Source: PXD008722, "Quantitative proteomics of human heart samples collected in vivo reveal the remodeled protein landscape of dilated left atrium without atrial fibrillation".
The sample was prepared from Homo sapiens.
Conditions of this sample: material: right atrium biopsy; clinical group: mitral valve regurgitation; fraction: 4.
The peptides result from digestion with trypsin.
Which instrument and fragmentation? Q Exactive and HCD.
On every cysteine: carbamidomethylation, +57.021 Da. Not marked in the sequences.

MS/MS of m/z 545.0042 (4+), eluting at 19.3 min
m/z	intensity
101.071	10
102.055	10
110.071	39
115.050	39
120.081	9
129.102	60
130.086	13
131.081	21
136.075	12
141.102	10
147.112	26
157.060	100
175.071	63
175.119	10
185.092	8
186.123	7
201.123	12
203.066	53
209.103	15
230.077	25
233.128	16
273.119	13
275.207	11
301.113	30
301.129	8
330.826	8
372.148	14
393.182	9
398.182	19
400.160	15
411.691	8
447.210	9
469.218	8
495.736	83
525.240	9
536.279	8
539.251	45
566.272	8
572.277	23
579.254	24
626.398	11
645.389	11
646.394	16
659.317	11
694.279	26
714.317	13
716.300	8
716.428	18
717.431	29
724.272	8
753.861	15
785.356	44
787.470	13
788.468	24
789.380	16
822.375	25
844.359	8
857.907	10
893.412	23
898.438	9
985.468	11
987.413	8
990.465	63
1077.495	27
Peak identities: 101.071 is immonium Q | 110.071 is immonium H | 129.102 is y(1)-H2O | 130.086 is y(1)-NH3 | 136.075 is immonium Y | 147.112 is y(1) | 175.071 is a(2) | 185.092 is int. SP | 201.123 is int. LS | 203.066 is b(2) | 209.103 is int. HA | 273.119 is int. GSQ | 301.129 is int. YH | 330.826 is y(9)+++ | 398.182 is int. PYH | 411.691 is y(7)++ | 447.210 is y(8)++ | 469.218 is int. PYHA | 495.736 is y(9)++ | 539.251 is y(10)++ | 572.277 is y(17)+++ | 579.254 is y(5) | 694.279 is y(6) | 753.861 is y(15)++ | 789.380 is y(16)++ | 822.375 is y(7) | 857.907 is y(17)++ | 893.412 is y(8) | 987.413 is b(10) | 990.465 is y(9) | 1077.495 is y(10)
Ranking: {"SDPYHATSGALSPAKDCGSQK": 0.99}
Formula: C90H141N27O34S | Monoisotopic mass: 2175.9855 Da | Mass error: +1.0 ppm | Intensity explained: 57% | Protein match: Gap junction alpha-1 protein (GJA1, P17302) | Protein's organism: Homo sapiens